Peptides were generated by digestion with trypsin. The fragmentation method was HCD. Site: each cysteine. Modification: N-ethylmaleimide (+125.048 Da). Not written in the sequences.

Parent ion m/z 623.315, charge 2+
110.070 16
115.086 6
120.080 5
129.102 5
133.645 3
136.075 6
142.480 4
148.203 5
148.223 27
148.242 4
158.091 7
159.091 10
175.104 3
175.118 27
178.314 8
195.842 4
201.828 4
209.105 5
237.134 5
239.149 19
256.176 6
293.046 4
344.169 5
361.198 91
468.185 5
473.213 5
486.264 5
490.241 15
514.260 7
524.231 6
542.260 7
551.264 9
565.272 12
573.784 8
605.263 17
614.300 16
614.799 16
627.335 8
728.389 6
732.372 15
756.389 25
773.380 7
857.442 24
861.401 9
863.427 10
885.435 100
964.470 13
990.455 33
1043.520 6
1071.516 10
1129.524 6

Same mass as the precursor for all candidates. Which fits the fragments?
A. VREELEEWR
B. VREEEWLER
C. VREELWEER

A
In terms of matched b and y ions, the counts are 13 for A, 8 for B and 9 for C.

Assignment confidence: 99%
Fragment matches: 158.091 (y1-NH3), 159.091 (imm(W)), 175.118 (y1), 239.149 (b2-NH3), 256.176 (b2), 344.169 (y2-NH3), 361.198 (y2), 473.213 (y3-NH3), 490.241 (y3), 514.260 (b4), 565.272 (y8-NH3^2), 573.784 (y8^2), 614.300 (prec-H2O^2), 614.799 (prec-NH3^2), 627.335 (b5), 728.389 (a6), 732.372 (y5), 756.389 (b6), 857.442 (a7), 861.401 (y6), 885.435 (b7), 990.455 (y7), 1043.520 (a8), 1071.516 (b8), 1129.524 (y8-NH3)